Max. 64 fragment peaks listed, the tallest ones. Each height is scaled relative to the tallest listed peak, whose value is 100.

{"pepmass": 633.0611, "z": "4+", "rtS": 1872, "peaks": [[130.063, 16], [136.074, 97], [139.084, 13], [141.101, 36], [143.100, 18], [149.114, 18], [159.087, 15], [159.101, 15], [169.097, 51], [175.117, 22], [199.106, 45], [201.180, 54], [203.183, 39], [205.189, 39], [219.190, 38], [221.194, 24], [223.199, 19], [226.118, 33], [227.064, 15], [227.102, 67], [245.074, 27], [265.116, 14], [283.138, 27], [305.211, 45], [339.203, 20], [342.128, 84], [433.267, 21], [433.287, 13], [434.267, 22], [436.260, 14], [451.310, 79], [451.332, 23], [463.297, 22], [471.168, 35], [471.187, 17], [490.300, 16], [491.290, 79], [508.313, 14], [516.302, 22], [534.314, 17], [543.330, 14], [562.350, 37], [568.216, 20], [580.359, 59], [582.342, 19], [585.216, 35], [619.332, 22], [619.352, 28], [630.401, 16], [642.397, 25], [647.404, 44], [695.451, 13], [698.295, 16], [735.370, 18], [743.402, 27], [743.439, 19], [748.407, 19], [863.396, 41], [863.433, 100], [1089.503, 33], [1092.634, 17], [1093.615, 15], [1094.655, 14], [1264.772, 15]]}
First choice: [iTRAQ8plex]-WQEDPEPEDENLYEK[iTRAQ8plex] - very high
Modifications: an iTRAQ 8-plex tag on the N-terminus and an iTRAQ 8-plex tag on K15 | Formula: C98[13C]14H165N25[15N]2O39 | Calculated mass: 2528.2168 Da | Share of listed intensity explained: 39% | Bond coverage: 8 of 14 | Protein match: NADH dehydrogenase [ubiquinone] 1 beta subcomplex subunit 11, mitochondrial (NDUFB11, A0ABI7W8B5) | Position in protein: 55-69 | Taxon: Felis catus | Measured neutral mass: 2528.215 Da | Residues the ladder does not order: P5-E6, P7-L12
Peak assignments:
863.43	b(4)
136.07	immonium Y
342.13	internal EDP
491.29	b(1)
451.31	y(1)
580.36	y(2)
305.21	whole tag
562.35	y(2)-H2O
585.22	internal PEDEN
1089.50	b(6)
619.35	b(2)
463.30	a(1)
743.44	y(3)
748.41	b(3)
698.30	internal PEDENL

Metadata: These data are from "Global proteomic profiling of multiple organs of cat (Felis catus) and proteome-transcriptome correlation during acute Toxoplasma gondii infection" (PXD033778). Sample from Felis catus. Sample details: time: 7 days post-infection. The protein sample was treated with trypsin for digestion. Acquisition instrument: TripleTOF 5600.